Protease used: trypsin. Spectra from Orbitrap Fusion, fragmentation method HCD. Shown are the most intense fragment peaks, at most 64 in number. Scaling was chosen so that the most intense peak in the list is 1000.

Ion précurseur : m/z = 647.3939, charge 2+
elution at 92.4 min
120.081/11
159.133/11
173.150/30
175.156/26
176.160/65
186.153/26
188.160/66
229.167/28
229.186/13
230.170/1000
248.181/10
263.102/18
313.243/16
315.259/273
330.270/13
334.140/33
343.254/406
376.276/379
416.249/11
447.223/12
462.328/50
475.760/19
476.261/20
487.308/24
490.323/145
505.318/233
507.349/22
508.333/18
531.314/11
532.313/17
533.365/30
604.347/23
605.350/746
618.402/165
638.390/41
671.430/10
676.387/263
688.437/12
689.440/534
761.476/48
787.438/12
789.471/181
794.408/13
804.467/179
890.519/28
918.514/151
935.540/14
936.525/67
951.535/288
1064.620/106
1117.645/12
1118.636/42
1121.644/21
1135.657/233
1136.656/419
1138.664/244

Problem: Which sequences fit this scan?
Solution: (tmt)-LFDALEK(tmt) - high

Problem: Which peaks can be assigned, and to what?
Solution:
ion	m/z
y1	376.276
y2	505.318
y3	618.402
y4	689.440
y5	804.467
y6	951.535
b1	343.254
b2	490.323
b3	605.350
b4	676.387
b5	789.471
b6	918.514
y2-H2O	487.308
y4-H2O	671.430
y5-NH3	787.438
a1	315.259
a2	462.328
a5	761.476
a6	890.519
p-H2O^2+	638.390
int FD	263.102
int FDA	334.140
int FDAL	447.223
immonium F	120.081
cleaved tag	230.170

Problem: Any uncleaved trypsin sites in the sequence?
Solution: None.

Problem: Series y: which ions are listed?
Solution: y1, y2, y3, y4, y5 and y6.

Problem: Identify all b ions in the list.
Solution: b1, b2, b3, b4, b5 and b6.